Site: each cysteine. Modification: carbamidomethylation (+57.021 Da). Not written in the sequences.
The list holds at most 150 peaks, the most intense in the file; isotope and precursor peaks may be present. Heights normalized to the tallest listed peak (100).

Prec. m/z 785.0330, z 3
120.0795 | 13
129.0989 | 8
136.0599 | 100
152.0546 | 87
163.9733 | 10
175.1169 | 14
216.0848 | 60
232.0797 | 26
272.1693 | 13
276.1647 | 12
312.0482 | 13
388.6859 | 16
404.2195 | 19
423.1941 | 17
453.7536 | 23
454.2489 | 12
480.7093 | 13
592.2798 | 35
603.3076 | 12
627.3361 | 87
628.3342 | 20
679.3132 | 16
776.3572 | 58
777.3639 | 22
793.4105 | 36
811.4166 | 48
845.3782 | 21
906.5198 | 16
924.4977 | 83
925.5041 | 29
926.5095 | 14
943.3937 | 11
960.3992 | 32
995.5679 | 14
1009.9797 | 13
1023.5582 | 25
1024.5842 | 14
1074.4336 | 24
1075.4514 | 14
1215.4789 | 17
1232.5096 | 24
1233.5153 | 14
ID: LRELDPSLVSANDS(ph)PSGMQTR
Assignment confidence: very high
Next best: none close
Modifications: phosphorylation on S14 | Calculated mass: 2352.0781 Da | Matched intensity: 64% | Cleavages seen: 10 of 20 | Residues whose order the peaks leave open: L1-D5, P6-S7, S10-S14, G17-M18
Interpreted peaks: y1 at 175.1169; y2 at 276.1647; y7 2+ at 388.6859; y3 at 404.2195; y8-H3PO4 2+ at 423.1941; b8-H2O 2+ at 453.7536; b8-NH3 2+ at 454.2489; y9-H3PO4 2+ at 480.7093; y5 at 592.2798; b5 at 627.3361; b5 isotope at 628.3342; y6 at 679.3132; y7 at 776.3572; y7 isotope at 777.3639; b7-H2O at 793.4105; b7 at 811.4166; y8-H3PO4 at 845.3782; b8 at 924.4977; b8 isotope at 925.5041; b8 2nd isotope at 926.5095; y9-H3PO4 at 960.3992; a9 at 995.5679; b9 at 1023.5582; y10-H3PO4 at 1074.4336; y10-H3PO4 isotope at 1075.4514; y12-H3PO4 at 1232.5096; y12-H3PO4 isotope at 1233.5153

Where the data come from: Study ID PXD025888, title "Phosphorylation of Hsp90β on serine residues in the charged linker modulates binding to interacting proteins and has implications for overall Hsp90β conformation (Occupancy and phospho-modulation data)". Source organism: Homo sapiens. Analysis was carried out on Orbitrap Fusion.